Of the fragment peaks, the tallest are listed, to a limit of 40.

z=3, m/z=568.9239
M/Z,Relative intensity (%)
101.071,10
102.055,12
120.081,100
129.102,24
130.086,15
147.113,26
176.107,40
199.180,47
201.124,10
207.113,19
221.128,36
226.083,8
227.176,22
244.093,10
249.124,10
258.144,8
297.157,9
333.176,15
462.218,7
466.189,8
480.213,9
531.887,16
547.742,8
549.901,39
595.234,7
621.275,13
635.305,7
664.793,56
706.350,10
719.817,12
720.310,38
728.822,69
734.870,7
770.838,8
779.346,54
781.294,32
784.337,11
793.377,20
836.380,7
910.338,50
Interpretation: FTQSFMRSEEEGEK
Match probability: 0.99
Alternatives: nothing close
PTMs: none
Molecular formula: C72H109N19O27S
Mass error: +2.2 ppm
From protein: Serine/threonine/tyrosine-interacting-like protein 2 (STYXL2, Q5VZP5)
Organism: Homo sapiens
Measured neutral mass: 1703.750 Da
Order not fixed by the main ion series: M6-S8, G12-E13
Fragment matches: [(101.071, "immonium Q"), (102.055, "immonium E"), (120.081, "immonium F"), (129.102, "y1-H2O"), (130.086, "y1-NH3"), (147.113, "y1"), (221.128, "a2"), (249.124, "b2"), (258.144, "y2-H2O"), (333.176, "y3"), (462.218, "y4"), (547.742, "y9(2+)"), (621.275, "y10(2+)"), (664.793, "y11(2+)"), (719.817, "y12-H2O(2+)"), (720.310, "y6"), (728.822, "y12(2+)"), (770.838, "y13-NH3(2+)"), (779.346, "y13(2+)")]

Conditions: Taxonomy: Homo sapiens. The sample: material: colorectal tissue, microdissected cells (FFPE); clinical group: cancer. Proteins were digested with trypsin. Fragmentation technique: HCD.